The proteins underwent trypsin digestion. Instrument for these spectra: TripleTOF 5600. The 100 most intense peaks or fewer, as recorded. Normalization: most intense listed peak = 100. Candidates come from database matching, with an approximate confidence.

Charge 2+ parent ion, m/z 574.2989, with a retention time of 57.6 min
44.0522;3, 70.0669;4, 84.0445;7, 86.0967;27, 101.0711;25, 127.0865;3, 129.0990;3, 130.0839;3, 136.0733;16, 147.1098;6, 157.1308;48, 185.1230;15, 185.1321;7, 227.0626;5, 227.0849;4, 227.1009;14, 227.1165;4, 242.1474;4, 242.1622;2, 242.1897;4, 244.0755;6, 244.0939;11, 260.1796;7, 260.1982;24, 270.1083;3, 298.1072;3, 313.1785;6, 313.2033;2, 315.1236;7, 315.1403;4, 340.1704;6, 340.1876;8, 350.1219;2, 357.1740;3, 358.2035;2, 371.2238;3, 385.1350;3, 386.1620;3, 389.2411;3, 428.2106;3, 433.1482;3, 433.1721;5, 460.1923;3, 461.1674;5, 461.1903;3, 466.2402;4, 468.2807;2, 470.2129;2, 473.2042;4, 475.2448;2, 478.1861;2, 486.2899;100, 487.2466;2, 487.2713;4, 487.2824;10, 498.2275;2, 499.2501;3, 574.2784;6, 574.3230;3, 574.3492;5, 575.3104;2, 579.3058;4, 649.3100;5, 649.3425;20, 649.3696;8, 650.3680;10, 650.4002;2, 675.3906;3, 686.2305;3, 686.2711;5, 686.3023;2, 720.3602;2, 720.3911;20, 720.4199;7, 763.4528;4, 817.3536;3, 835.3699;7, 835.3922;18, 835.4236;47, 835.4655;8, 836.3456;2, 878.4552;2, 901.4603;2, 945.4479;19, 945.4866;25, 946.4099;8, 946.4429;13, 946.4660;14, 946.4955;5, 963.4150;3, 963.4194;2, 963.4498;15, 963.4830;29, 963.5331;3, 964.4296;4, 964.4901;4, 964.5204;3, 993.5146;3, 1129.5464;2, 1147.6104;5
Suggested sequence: ALQDAYPELK [confident]
Formula: C52H82N12O17; Precursor mass error: -7.7 ppm; Backbone bonds with an ion: 8 of 9; Observed mass: 1146.583 Da; Residues whose order the peaks leave open: A1-L2
Ions assigned:
mz,ion
70.07,imm(P)
84.04,imm(E-H2O)
86.10,imm(L/I)
101.07,imm(Q)
129.10,y1-H2O
130.08,y1-NH3
136.07,imm(Y)
147.11,y1
157.13,a2
185.13,b2
227.10,internal PE
242.15,internal LQ
242.19,y2-H2O
244.09,internal QD
260.20,y2
313.18,b3
315.12,internal QDA
340.19,internal PEL
357.17,internal LQD
371.22,y3-H2O
389.24,y3
428.21,b4
468.28,y4-H2O
478.19,internal QDAY
486.29,y4
499.25,b5
649.34,y5
720.39,y6
835.42,y7
945.49,y8-H2O
946.47,y8-NH3
963.48,y8
964.49,y8 13C
1147.61,precursor